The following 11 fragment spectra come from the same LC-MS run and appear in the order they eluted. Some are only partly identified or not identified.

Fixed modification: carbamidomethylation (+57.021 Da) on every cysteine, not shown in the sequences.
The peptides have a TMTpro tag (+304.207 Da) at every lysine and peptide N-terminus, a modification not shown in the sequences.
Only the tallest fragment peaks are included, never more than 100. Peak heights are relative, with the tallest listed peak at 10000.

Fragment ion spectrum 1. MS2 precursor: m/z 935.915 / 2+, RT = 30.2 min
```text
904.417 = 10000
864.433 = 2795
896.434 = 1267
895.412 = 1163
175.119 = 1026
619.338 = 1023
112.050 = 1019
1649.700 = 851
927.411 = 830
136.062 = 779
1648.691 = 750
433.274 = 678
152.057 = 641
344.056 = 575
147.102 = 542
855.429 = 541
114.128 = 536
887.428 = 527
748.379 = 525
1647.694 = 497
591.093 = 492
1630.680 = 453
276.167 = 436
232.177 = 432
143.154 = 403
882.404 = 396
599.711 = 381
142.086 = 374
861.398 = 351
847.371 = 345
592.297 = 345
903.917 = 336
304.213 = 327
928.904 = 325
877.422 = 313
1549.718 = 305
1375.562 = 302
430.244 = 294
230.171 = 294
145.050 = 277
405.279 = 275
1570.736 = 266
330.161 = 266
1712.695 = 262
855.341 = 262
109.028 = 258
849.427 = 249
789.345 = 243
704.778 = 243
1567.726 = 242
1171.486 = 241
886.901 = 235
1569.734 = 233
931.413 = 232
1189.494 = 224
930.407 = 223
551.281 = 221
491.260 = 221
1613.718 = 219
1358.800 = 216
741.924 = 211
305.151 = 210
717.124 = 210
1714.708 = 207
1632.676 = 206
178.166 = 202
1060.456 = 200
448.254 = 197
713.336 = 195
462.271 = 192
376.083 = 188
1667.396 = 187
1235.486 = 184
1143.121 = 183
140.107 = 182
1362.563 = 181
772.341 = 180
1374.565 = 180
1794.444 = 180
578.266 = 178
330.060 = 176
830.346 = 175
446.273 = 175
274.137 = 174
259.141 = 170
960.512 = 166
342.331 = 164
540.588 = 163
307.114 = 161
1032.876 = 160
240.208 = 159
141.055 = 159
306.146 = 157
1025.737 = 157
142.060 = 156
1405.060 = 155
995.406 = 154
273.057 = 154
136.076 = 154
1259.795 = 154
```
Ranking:
- QADEEM(+15.99)TGY(+79.97)VATR - 80%
- QADEEM(+15.99)T(+79.97)GYVATR - 10%
Species: Homo sapiens | Neutral mass: 1869.815 Da
Peak assignments for the leading candidate: 175.119 [y1 +R] | 276.167 [y2 +T] | 446.273 [y4 +VA] | 847.371 [y7 +TGY(+79.97)] | 433.274 [b1 +Q] | 619.338 [b3 +AD] | 748.379 [b4 +E] | 877.422 [b5 +E] | 259.141 [y2-NH3] | 830.346 [y7-NH3] | 930.407 [y8-CH4SO] | 1374.565 [y12-CH4SO] | 405.279 [a1] | 849.427 [a5] | 903.917 [p-CH4SO(2+)] | 136.076 [imm. Y] | 931.413 [y8-CH4SO iso1] | 1375.562 [y12-CH4SO iso1]

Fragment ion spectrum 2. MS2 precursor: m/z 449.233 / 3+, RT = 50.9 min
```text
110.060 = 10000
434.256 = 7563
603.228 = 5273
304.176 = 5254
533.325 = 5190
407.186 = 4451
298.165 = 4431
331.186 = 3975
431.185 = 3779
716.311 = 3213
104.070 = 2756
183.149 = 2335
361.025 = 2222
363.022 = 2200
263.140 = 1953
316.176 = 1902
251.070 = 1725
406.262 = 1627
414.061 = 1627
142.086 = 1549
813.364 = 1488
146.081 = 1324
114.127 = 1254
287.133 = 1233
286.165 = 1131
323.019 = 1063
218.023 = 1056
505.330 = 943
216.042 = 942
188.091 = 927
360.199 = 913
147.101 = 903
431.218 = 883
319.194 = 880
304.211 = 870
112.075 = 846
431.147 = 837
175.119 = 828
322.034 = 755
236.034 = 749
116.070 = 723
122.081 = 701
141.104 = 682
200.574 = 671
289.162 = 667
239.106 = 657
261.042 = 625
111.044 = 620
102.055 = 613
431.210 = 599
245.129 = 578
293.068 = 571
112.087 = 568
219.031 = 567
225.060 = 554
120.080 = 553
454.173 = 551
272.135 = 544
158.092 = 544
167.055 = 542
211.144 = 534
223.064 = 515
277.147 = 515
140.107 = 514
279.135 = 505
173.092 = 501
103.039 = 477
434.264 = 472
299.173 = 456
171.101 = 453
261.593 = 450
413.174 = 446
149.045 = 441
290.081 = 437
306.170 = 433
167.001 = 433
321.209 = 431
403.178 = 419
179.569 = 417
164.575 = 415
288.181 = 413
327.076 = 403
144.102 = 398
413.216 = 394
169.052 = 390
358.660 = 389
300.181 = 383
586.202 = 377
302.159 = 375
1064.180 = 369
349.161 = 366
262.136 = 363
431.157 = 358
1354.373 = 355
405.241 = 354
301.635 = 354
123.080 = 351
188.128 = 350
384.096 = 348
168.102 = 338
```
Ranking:
- EVPIY(+79.97)ANR - 99%
PTMs: phosphorylation on Y5 | Species: Homo sapiens | Neutral mass: 1344.677 Da
Peak assignments: 175.119 [y1 +R] | 289.162 [y2 +N] | 360.199 [y3 +A] | 603.228 [y4 +Y(+79.97)] | 716.311 [y5 +I] | 358.660 [y5(2+)] | 813.364 [y6 +P] | 407.186 [y6(2+)] | 434.256 [b1 +E] | 533.325 [b2 +V] | 158.092 [y1-NH3] | 272.135 [y2-NH3] | 586.202 [y4-NH3] | 406.262 [a1] | 505.330 [a2] | 454.173 [PIY(+79.97) internal] | 102.055 [imm. E] | 112.087 [imm. R-NH3] | 216.042 [imm. Y(ph)]

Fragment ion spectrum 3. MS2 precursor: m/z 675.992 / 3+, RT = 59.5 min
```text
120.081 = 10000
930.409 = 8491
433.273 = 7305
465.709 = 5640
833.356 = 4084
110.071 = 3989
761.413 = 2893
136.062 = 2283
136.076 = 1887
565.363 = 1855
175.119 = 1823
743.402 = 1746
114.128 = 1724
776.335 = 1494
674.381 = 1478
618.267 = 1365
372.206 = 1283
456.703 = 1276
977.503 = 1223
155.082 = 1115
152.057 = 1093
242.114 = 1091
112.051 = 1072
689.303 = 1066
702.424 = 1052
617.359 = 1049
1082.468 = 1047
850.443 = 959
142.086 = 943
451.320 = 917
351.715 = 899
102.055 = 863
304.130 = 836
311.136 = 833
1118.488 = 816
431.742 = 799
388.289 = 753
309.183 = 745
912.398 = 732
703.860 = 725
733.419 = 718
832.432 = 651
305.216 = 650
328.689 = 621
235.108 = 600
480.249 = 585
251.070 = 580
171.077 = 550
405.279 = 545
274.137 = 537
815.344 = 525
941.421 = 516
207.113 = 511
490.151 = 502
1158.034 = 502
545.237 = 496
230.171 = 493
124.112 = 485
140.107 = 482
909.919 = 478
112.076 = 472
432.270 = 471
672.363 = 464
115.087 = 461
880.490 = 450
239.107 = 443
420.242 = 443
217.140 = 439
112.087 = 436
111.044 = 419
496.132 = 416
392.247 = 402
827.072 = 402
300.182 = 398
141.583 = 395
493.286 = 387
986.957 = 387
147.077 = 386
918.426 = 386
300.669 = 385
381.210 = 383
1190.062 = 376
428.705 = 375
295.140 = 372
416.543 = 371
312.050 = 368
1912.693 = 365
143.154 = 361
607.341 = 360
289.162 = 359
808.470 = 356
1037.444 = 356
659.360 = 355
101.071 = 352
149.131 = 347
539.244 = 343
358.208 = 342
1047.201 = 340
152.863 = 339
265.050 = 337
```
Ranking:
- QPSGSFSTPGSATY(+79.97)VR - 99%
PTMs: phosphorylation on Y14 | Species: Homo sapiens | Neutral mass: 2024.954 Da
Peak assignments: 175.119 [y1 +R] | 618.267 [y4 +TY(+79.97)V] | 689.303 [y5 +A] | 776.335 [y6 +S] | 833.356 [y7 +G] | 930.409 [y8 +P] | 465.709 [y8(2+)] | 1118.488 [y10 +ST] | 433.273 [b1 +Q] | 617.359 [b3 +PS] | 674.381 [b4 +G] | 761.413 [b5 +S] | 815.344 [y7-H2O] | 912.398 [y8-H2O] | 456.703 [y8-H2O(2+)] | 743.402 [b5-H2O] | 977.503 [b7-H2O] | 405.279 [a1] | 733.419 [a5] | 155.082 [PG internal] | 207.113 [SF-CO internal] | 235.108 [SF internal] | 242.114 [PSG internal] | 101.071 [imm. Q] | 112.087 [imm. R-NH3] | 120.081 [imm. F] | 136.076 [imm. Y] | 305.216 [whole tag]

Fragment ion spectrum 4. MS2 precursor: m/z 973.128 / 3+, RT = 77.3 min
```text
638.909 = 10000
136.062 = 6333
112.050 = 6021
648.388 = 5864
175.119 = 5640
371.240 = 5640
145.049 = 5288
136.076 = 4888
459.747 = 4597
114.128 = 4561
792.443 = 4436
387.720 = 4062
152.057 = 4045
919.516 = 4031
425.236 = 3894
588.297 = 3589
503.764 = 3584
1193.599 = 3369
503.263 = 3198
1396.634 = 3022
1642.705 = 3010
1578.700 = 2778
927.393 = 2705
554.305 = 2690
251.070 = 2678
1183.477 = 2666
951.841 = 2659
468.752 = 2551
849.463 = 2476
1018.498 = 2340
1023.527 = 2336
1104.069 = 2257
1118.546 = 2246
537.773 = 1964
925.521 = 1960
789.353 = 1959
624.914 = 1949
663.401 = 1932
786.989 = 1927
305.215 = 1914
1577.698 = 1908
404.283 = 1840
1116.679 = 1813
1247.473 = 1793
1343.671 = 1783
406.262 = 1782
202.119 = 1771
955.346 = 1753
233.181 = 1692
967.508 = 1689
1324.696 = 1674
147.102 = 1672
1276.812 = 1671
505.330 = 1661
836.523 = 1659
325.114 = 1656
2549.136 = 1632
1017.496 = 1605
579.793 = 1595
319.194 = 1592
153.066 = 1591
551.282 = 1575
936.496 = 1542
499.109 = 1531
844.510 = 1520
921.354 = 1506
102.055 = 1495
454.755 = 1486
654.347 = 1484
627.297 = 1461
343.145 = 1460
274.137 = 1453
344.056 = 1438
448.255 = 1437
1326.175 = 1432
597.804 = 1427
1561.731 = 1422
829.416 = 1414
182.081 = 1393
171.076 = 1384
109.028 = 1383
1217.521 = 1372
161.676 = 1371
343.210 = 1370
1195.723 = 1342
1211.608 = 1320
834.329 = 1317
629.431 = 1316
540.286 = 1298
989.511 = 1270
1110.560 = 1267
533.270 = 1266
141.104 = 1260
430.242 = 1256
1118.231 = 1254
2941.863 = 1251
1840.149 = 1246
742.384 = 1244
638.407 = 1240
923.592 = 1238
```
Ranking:
- VTGTEGSSSTLVDYTSTSSTGGS(+79.97)PVR - 95%
PTMs: phosphorylation on S23 | Species: Homo sapiens | Neutral mass: 2916.362 Da
Peak assignments: 175.119 [y1 +R] | 371.240 [y3 +PV] | 927.393 [y9] | 404.283 [b1 +V] | 505.330 [b2 +T] | 663.401 [b4 +GT] | 792.443 [b5 +E] | 849.463 [b6 +G] | 936.496 [b7 +S] | 1023.527 [b8 +S] | 1110.560 [b9 +S] | 1211.608 [b10 +T] | 1324.696 [b11 +L] | 554.305 [y6-H3PO4] | 742.384 [y8-H3PO4] | 829.416 [y9-H3PO4] | 1017.496 [y11-H3PO4] | 1118.546 [y12-H3PO4] | 1396.634 [y14-H3PO4] | 1193.599 [b10-H2O] | 102.055 [imm. E] | 136.076 [imm. Y] | 305.215 [whole tag]

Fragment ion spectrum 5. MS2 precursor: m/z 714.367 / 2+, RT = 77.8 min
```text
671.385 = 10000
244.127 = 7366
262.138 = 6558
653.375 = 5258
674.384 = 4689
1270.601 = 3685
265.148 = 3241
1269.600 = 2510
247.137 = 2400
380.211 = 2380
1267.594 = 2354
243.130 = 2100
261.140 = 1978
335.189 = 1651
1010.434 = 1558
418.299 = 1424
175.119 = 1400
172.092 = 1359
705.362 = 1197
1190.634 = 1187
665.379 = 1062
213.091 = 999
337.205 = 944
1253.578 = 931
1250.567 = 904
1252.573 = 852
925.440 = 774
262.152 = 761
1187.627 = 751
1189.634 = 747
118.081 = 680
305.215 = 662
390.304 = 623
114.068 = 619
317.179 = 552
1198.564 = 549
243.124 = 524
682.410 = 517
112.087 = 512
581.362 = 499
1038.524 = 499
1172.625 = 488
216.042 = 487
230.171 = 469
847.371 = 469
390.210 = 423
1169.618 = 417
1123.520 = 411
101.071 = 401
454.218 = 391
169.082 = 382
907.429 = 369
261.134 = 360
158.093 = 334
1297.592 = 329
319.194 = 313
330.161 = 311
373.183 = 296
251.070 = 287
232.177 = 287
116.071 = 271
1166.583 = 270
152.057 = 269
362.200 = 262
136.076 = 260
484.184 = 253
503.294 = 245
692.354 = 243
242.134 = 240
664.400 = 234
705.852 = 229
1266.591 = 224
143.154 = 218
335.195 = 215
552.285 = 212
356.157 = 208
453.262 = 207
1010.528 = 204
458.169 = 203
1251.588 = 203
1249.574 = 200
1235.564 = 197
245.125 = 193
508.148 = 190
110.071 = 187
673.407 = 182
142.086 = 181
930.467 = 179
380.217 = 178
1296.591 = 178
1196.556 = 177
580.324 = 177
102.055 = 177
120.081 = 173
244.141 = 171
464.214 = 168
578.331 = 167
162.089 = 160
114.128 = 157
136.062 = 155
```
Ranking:
- LYTY(+79.97)IQSR - 90%
PTMs: phosphorylation on Y4 | Species: Homo sapiens | Neutral mass: 1426.719 Da
Peak assignments: 175.119 [y1 +R] | 262.152 [y2 +S] | 390.210 [y3 +Q] | 503.294 [y4 +I] | 847.371 [y6 +TY(+79.97)] | 1010.434 [y7 +Y] | 418.299 [b1 +L] | 581.362 [b2 +Y] | 682.410 [b3 +T] | 925.440 [b4 +Y(+79.97)] | 1038.524 [b5 +I] | 1166.583 [b6 +Q] | 158.093 [y1-NH3] | 244.141 [y2-H2O] | 245.125 [y2-NH3] | 373.183 [y3-NH3] | 664.400 [b3-H2O] | 907.429 [b4-H2O] | 390.304 [a1] | 1010.528 [a5] | 665.379 [p-H3PO4(2+)] | 705.362 [p-H2O(2+)] | 705.852 [p-NH3(2+)] | 101.071 [imm. Q] | 112.087 [imm. R-NH3] | 136.076 [imm. Y] | 216.042 [imm. Y(ph)] | 305.215 [whole tag]

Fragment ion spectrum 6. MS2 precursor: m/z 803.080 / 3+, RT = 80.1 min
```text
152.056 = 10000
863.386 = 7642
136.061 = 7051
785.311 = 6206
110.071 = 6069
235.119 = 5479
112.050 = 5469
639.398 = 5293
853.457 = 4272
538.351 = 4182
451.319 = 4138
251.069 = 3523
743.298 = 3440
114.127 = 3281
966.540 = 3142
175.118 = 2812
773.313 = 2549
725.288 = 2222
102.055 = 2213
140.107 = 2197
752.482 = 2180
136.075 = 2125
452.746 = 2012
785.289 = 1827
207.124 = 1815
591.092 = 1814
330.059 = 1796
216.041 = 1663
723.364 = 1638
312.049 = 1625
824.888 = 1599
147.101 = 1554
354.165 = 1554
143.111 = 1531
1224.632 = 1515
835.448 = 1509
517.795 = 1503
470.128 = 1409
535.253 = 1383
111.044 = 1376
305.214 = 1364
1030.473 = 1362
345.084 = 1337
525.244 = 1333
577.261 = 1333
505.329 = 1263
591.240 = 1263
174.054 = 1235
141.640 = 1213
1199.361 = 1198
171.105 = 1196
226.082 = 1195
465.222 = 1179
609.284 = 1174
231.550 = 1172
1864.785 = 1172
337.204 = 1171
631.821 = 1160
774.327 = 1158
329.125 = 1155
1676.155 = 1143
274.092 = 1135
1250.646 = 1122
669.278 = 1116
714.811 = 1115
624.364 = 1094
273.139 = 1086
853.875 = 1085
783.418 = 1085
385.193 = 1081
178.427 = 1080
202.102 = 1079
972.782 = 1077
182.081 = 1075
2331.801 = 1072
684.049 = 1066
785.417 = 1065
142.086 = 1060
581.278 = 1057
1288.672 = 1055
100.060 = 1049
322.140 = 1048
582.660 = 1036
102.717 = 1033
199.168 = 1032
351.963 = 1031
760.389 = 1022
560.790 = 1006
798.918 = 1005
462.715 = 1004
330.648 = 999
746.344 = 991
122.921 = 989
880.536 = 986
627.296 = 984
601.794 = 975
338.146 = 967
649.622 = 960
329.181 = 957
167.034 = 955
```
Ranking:
- SLSSSSIGSNSTY(+79.97)LTSK - 90%
PTMs: phosphorylation on Y13 | Species: Homo sapiens | Neutral mass: 2406.218 Da
Peak assignments: 451.319 [y1 +K] | 538.351 [y2 +S] | 639.398 [y3 +T] | 752.482 [y4 +L] | 505.329 [b2 +SL] | 853.457 [b6] | 966.540 [b7 +I] | 1224.632 [b10 +GSN] | 835.448 [b6-H2O] | 136.075 [imm. Y] | 216.041 [imm. Y(ph)] | 305.214 [whole tag]

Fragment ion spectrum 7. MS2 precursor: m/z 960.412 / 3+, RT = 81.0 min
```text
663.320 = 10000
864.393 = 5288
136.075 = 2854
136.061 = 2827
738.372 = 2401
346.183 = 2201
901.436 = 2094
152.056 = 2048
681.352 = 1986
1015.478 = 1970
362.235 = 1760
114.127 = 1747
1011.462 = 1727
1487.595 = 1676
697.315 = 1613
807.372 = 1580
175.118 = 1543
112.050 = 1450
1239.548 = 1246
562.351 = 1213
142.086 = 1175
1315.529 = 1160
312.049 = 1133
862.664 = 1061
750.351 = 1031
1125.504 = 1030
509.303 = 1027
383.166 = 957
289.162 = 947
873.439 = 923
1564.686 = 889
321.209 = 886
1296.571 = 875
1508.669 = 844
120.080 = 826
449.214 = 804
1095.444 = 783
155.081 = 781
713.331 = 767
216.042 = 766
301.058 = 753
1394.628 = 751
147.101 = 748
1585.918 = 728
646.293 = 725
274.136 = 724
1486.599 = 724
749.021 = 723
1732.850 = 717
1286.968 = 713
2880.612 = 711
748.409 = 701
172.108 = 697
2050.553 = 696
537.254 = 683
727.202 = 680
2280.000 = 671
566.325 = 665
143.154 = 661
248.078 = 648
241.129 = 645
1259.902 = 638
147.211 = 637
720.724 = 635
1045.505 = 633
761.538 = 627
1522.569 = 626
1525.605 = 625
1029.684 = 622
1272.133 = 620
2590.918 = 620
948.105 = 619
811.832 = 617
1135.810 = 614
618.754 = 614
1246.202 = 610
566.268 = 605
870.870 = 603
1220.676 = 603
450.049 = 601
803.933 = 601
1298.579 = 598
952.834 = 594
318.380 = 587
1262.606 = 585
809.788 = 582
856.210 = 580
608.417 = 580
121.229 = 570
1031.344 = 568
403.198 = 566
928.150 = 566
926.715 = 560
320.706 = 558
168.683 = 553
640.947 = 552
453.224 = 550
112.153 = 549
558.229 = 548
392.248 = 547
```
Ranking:
- GFGDGYNGY(+79.97)GGGPGGGNFGGSPGYGGGR - 98%
PTMs: phosphorylation on Y9 | Species: Homo sapiens | Neutral mass: 2878.214 Da
Peak assignments: 175.118 [y1 +R] | 289.162 [y3 +GG] | 346.183 [y4 +G] | 566.268 [y6 +GY] | 663.320 [y7 +P] | 750.351 [y8 +S] | 807.372 [y9 +G] | 864.393 [y10 +G] | 1011.462 [y11 +F] | 1125.504 [y12 +N] | 1239.548 [y14 +GG] | 1296.571 [y15 +G] | 697.315 [y16(2+) +P] | 1564.686 [y19 +GGG] | 362.235 [b1 +G] | 509.303 [b2 +F] | 566.325 [b3 +G] | 681.352 [b4 +D] | 738.372 [b5 +G] | 901.436 [b6 +Y] | 1015.478 [b7 +N] | 1315.529 [b9 +GY(+79.97)] | 1486.599 [b12 +GGG] | 646.293 [y7-NH3] | 873.439 [a6] | 155.081 [GP internal] | 301.058 [GY(+79.97) internal] | 383.166 [PGGGN internal] | 120.080 [imm. F] | 136.075 [imm. Y] | 216.042 [imm. Y(ph)]

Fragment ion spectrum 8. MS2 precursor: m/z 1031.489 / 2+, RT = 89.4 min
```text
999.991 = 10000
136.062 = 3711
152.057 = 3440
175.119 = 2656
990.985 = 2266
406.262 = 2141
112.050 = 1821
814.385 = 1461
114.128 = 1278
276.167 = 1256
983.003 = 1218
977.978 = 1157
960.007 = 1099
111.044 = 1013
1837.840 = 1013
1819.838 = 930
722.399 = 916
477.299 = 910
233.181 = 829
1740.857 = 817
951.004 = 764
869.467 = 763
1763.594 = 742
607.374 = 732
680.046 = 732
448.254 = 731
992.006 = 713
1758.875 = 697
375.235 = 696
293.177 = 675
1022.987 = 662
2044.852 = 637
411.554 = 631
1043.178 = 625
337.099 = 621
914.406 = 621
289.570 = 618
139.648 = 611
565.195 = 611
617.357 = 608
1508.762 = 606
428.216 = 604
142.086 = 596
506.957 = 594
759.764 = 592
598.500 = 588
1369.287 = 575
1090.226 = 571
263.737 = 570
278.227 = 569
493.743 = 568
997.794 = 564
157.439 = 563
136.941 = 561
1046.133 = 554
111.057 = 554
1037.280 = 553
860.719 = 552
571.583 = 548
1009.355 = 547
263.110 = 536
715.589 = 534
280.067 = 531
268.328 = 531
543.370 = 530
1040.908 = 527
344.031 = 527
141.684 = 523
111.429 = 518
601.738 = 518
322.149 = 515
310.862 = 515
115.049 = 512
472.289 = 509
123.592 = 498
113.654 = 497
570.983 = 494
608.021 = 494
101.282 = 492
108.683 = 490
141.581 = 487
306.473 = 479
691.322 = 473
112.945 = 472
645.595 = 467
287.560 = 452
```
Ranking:
- TAGTSFM(+15.99)MTPY(+79.97)VVTR - 50%
- TAGTSFMM(+15.99)TPY(+79.97)VVTR - 45%
Neutral mass: 2060.963 Da
Peak assignments for the leading candidate: 175.119 [y1 +R] | 276.167 [y2 +T] | 375.235 [y3 +V] | 814.385 [y6 +PY(+79.97)V] | 406.262 [b1 +T] | 477.299 [b2 +A] | 722.399 [b5 +GTS] | 869.467 [b6 +F] | 617.357 [b4-H2O]

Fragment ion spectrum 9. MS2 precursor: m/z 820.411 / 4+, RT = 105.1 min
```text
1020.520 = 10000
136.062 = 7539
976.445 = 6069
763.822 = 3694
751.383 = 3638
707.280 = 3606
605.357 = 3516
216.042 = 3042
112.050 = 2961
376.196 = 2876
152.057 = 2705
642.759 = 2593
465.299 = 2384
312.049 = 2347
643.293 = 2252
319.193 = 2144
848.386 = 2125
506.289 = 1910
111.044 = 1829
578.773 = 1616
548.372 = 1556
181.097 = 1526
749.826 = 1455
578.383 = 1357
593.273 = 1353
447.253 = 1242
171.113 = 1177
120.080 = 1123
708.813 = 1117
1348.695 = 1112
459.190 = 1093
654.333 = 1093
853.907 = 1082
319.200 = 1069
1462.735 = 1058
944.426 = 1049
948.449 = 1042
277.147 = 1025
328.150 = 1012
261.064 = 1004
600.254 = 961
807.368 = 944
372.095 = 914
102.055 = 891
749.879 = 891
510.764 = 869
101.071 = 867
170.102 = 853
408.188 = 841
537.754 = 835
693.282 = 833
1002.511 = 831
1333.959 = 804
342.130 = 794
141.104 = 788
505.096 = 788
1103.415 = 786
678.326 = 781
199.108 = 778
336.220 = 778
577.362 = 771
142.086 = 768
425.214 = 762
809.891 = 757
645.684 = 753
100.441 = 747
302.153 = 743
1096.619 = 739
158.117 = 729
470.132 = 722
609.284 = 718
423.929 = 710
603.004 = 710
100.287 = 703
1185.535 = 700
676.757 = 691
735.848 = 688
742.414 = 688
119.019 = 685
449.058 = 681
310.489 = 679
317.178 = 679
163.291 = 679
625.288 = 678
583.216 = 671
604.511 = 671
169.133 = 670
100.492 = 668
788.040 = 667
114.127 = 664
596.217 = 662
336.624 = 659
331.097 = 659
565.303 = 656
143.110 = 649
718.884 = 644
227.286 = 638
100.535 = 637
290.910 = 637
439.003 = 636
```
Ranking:
- SNVY(+79.97)QPTEMAVVLNGGTIPTAPPSHTGR - 90%
PTMs: phosphorylation on Y4 | Species: Homo sapiens | Neutral mass: 3277.615 Da
Peak assignments: 654.333 [y6] | 751.383 [y7 +P] | 376.196 [y7(2+)] | 1020.520 [y10 +PTA] | 510.764 [y10(2+)] | 1348.695 [y14] | 1462.735 [y15 +N] | 506.289 [b2 +SN] | 605.357 [b3 +V] | 848.386 [b4 +Y(+79.97)] | 976.445 [b5 +Q] | 1002.511 [y10-H2O] | 577.362 [a3] | 948.449 [a5] | 302.153 [MAV internal] | 328.150 [PTE internal] | 459.190 [PTEM internal] | 101.071 [imm. Q] | 102.055 [imm. E] | 216.042 [imm. Y(ph)]

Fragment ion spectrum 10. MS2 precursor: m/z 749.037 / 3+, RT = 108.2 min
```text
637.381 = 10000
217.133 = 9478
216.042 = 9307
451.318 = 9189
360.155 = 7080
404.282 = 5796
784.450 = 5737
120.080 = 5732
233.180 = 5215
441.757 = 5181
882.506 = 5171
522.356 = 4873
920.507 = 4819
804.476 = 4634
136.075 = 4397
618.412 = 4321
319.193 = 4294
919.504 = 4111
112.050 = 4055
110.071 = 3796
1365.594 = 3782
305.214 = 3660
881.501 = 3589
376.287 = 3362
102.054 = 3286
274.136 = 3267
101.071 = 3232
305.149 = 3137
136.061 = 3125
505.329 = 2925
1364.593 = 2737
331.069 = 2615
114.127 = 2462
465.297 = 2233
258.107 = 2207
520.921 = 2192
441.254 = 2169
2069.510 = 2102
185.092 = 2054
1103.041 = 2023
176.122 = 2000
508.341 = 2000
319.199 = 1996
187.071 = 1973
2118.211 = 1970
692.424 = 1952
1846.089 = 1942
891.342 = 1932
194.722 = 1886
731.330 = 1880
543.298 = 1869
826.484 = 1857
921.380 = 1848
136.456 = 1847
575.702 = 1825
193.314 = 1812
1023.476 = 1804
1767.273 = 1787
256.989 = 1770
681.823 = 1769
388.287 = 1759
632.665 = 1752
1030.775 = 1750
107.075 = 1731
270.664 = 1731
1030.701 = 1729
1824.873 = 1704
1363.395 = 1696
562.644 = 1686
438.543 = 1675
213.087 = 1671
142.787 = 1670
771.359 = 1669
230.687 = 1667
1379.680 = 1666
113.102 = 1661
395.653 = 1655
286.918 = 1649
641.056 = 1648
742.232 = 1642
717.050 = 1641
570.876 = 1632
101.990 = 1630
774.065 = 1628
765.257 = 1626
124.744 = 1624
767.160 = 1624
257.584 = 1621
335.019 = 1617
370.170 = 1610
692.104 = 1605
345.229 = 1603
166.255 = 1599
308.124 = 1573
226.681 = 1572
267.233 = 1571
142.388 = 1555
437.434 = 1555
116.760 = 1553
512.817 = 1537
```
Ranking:
- VTIADDY(+79.97)SDPFDAK - 95%
PTMs: phosphorylation on Y7 | Species: Homo sapiens | Neutral mass: 2244.089 Da
Peak assignments: 451.318 [y1 +K] | 522.356 [y2 +A] | 637.381 [y3 +D] | 319.193 [y3(2+)] | 784.450 [y4 +F] | 881.501 [y5 +P] | 441.254 [y5(2+)] | 404.282 [b1 +V] | 505.329 [b2 +T] | 618.412 [b3 +I] | 804.476 [b5 +AD] | 919.504 [b6 +D] | 1364.593 [b9 +Y(+79.97)SD] | 376.287 [a1] | 360.155 [DPF internal] | 120.080 [imm. F] | 136.075 [imm. Y] | 216.042 [imm. Y(ph)] | 305.214 [whole tag] | 920.507 [b6 iso1] | 1365.594 [b9 iso1]

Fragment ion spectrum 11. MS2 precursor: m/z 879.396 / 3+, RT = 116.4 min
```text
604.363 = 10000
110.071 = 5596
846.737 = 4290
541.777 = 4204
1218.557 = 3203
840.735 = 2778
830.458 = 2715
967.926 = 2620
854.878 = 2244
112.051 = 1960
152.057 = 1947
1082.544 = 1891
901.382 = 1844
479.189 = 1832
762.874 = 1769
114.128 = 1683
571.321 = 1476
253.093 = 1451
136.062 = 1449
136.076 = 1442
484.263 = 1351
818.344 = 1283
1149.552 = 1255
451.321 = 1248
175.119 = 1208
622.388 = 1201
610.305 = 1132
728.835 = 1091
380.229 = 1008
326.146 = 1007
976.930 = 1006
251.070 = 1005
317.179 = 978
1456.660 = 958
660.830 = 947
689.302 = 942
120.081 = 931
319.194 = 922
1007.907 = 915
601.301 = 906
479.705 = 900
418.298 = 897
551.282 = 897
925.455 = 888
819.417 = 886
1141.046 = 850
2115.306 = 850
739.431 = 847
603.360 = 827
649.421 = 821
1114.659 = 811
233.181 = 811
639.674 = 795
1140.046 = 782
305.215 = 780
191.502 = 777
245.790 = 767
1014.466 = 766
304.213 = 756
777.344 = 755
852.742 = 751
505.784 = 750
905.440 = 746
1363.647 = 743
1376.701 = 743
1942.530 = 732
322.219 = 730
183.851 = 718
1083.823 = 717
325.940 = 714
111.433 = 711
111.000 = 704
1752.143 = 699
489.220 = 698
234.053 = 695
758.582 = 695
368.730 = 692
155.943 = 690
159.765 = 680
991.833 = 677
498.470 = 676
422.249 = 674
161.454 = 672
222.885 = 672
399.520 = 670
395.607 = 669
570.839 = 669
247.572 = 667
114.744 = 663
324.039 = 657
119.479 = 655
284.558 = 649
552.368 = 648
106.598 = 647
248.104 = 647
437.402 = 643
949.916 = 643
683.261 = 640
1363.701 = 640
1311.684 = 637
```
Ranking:
- IADPEHDHTGFLT(+79.97)EY(+79.97)VATR - 98%
PTMs: phosphorylation on T13 and phosphorylation on Y15 | Species: Homo sapiens | Neutral mass: 2635.166 Da
Peak assignments: 175.119 [y1 +R] | 689.302 [y5] | 818.344 [y6 +E] | 418.298 [b1 +I] | 604.363 [b3 +AD] | 830.458 [b5 +PE] | 484.263 [b6(2+) +H] | 1082.544 [b7 +D] | 541.777 [b7(2+)] | 610.305 [b8(2+) +H] | 660.830 [b9(2+) +T] | 762.874 [b11(2+) +GF] | 819.417 [b12(2+) +L] | 901.382 [y7-H3PO4] | 1014.466 [y8-H3PO4] | 1218.557 [y10-H3PO4] | 1456.660 [y12-H3PO4] | 728.835 [y12-H3PO4(2+)] | 854.878 [y14-H3PO4(2+)] | 967.926 [y16-H3PO4(2+)] | 1007.907 [y16-H2O(2+)] | 601.301 [b8-H2O(2+)] | 925.455 [b14-H3PO4(2+)] | 846.737 [p-H3PO4(3+)] | 253.093 [HD internal] | 479.189 [DPEH internal] | 110.071 [imm. H] | 120.081 [imm. F] | 136.076 [imm. Y] | 305.215 [whole tag]

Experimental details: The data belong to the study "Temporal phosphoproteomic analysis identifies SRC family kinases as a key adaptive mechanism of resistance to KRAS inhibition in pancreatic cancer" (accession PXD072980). The origin of the sample is Homo sapiens. Recorded for this sample: material: pancreatic cancer cells. Digestion was done with trypsin. The fragmentation method was HCD, and the measurements were made on Orbitrap Exploris 480.